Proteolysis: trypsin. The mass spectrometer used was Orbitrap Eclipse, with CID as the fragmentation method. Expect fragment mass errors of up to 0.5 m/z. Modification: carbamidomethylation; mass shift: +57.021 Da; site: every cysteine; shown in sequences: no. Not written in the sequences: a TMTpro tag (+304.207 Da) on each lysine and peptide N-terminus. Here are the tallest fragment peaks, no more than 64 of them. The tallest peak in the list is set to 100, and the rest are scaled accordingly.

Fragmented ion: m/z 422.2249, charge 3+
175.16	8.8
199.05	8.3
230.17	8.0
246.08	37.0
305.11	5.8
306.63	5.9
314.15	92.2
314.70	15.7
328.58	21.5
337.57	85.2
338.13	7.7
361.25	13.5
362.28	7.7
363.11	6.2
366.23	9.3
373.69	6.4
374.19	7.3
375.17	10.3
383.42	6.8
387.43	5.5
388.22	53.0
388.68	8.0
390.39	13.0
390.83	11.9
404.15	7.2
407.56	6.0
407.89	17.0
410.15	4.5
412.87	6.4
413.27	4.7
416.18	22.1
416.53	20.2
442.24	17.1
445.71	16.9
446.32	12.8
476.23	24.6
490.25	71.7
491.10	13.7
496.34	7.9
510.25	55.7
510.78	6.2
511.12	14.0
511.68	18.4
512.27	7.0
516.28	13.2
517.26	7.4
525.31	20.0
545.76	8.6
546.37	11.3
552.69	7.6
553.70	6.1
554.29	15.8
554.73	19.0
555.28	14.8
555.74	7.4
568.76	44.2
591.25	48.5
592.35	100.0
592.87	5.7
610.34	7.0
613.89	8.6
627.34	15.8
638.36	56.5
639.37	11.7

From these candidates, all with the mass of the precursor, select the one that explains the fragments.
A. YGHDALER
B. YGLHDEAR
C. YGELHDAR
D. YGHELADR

YGLHDEAR (B). Tally of matched b and y ions: 3 for A, 12 for B, 7 for C and 4 for D.

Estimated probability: 0.99
Annotation: [(175.16, "y1"), (246.08, "y2"), (314.15, "y5 2+"), (375.17, "y3"), (388.22, "b4 2+"), (416.53, "precursor-H2O 3+"), (445.71, "b5 2+"), (490.25, "y4"), (491.10, "y4 13C"), (510.25, "b6 2+"), (525.31, "b2"), (545.76, "b7 2+"), (627.34, "y5"), (638.36, "b3"), (639.37, "b3 13C")]